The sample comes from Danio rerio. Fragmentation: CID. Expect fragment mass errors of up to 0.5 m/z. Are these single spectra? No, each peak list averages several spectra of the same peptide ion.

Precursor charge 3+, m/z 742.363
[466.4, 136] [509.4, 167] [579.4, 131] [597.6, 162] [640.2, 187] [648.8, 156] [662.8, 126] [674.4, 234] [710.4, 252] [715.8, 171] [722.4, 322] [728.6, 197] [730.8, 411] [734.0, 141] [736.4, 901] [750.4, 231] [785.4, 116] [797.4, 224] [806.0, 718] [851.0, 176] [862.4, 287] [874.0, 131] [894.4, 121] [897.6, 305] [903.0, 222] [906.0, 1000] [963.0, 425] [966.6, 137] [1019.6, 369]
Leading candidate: TSLLSLLNSEEHTGSFSQM(ox)K
Certainty: fairly confident, 90%
PTMs: oxidation on M19 | Elemental formula: C94H153N25O35S | Theoretical neutral mass: 2224.0682 Da | Share of listed intensity explained: 50% | Residues the ladder does not order: T1-L4, N8-S9, E10-H12, T13-S15, S17-Q18, M19-K20
Explained peaks:
| m/z | ion |
|---|---|
| 509.4 | y4 |
| 648.8 | y11^2 |
| 662.8 | b12^2 |
| 710.4 | b7-18 |
| 728.6 | b7 |
| 736.4 | precursor-18^3 |
| 785.4 | b15^2 |
| 806.0 | y14^2 |
| 862.4 | y15^2 |
| 906.0 | y16^2 |
| 966.6 | b18^2 |